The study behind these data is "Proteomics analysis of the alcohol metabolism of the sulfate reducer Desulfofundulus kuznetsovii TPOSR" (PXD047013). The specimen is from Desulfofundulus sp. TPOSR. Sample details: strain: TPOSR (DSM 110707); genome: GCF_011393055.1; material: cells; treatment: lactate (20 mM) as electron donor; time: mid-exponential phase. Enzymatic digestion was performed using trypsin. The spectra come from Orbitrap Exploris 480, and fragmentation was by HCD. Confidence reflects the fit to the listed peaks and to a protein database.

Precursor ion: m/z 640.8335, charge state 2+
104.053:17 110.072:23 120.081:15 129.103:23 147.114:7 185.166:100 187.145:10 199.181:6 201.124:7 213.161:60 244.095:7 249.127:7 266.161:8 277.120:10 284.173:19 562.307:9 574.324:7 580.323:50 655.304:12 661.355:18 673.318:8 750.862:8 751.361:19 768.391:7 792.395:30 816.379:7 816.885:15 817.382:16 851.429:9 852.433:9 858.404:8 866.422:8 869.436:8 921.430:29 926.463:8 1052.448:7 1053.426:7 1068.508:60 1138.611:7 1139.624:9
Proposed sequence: VIFEMSGQEIK
Probability: 99%
Modified residues: none
Formula: C57H93N13O18S
Calculated monoisotopic mass: 1279.6482 Da
Cleavages seen: 5 of 10
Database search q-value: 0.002
Observed mass: 1279.652 Da
Cleavage: one end was not made by the enzyme
Annotated peaks: 147.114 = y1+ +K, 574.324 = y5+, 661.355 = y6+ +S, 792.395 = y7+ +M, 1068.508 = y9+ +FE, 213.161 = b2+ +VI, 129.103 = y1-H2O+, 185.166 = a2+, 277.120 = internal-FE, 104.053 = M immonium, 120.081 = F immonium